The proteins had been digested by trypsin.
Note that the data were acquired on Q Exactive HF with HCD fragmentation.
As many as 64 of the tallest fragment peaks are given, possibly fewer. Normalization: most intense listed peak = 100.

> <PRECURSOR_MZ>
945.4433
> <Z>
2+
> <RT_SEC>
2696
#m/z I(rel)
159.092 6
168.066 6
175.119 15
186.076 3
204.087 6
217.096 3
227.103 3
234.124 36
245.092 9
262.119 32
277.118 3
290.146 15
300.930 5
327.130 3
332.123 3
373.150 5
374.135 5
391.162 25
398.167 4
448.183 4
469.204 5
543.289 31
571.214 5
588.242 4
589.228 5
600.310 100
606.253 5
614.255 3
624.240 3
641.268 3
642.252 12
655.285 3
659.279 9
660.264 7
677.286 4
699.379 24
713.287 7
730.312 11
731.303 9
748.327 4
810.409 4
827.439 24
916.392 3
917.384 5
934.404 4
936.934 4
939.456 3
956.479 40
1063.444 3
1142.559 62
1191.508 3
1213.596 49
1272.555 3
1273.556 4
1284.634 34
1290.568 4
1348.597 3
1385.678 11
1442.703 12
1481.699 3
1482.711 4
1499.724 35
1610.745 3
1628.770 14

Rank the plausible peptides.
NFEGGTAAWEQVGPGVDR
Estimated confidence: high, 99%

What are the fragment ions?
mz,ion
159.092,imm. W
175.119,y1
234.124,a2
245.092,b2-NH3
262.119,b2
277.118,int(FE)
290.146,y2
373.150,b3-H2O
374.135,b3-NH3
391.162,b3
448.183,b4
543.289,y5
588.242,b6-H2O
589.228,b6-NH3
600.310,y6
606.253,b6
659.279,b7-H2O
660.264,b7-NH3
677.286,b7
699.379,y7
730.312,b8-H2O
731.303,b8-NH3
748.327,b8
810.409,y8-NH3
827.439,y8
916.392,b9-H2O
917.384,b9-NH3
934.404,b9
936.934,precursor-NH3 2+
939.456,y9-NH3
956.479,y9
1063.444,b10
1142.559,y10
1191.508,b11
1213.596,y11
1272.555,b12-H2O
1273.556,b12-NH3
1284.634,y12
1290.568,b12
1385.678,y13
1442.703,y14
1482.711,y15-NH3
1499.724,y15
1610.745,y16-H2O
1628.770,y16

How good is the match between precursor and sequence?
Theoretical m/z = 945.4425, thus error = +0.9 ppm.

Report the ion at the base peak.
For m/z 600.310, the assignment is y6: the last 6 residues (GPGVDR), charge 1+.

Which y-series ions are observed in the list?
y1, y2, y5, y6, y7, y8, y9, y10, y11, y12, y13, y14, y15 and y16.

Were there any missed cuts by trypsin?
There are none.